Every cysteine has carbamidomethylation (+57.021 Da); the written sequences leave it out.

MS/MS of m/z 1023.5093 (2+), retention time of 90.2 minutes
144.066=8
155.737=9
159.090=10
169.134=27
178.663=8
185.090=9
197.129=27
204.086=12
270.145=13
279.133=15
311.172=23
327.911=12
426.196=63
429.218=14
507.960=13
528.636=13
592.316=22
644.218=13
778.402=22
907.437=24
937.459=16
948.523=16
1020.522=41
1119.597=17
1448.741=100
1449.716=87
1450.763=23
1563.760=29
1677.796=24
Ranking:
  ATPVNDPTMVIEWFVNGR - high, 99%
Modified residues: none; Calculated mass: 2045.0040 Da; Backbone bonds with an ion: 10 of 17; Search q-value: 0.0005; Neutral mass: 2045.004 Da; Order not shown by the fragments: A1-T2, P7-M9, F14-R18
Fragment matches: y12 at 1448.741, int PVND at 426.196, y8 at 1020.522, y13 at 1563.760, int PV at 197.129, int PV-CO at 169.134, y14 at 1677.796, y7 at 907.437, int PVN at 311.172, y5 at 592.316, y6 at 778.402, y9 at 1119.597, y16²⁺ at 937.459, int PTMV at 429.218, b3 at 270.145, immonium W at 159.090

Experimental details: For digestion, trypsin was used. Fragmented by HCD.